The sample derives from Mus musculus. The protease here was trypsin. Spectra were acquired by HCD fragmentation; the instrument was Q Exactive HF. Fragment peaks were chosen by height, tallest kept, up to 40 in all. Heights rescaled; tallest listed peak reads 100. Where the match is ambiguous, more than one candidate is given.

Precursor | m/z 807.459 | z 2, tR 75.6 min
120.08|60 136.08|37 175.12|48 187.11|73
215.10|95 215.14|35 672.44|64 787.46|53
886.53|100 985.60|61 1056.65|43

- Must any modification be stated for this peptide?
  Negative.

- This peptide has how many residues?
  Length: 15 residues.

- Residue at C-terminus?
  Arginine (R).

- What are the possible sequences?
  DVLTEAVVDSILAIR
Match probability: 99%
Not ruled out: none in contention

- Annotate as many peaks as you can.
  y1 (175.12); y6 (672.44); y7 (787.46); y8 (886.53); y9 (985.60); y10 (1056.65); b2 (215.10); a2 (187.11); int. LT (215.14)

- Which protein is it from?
  T-complex protein 1 subunit zeta (Cct6a, P80317), residues 166 to 180.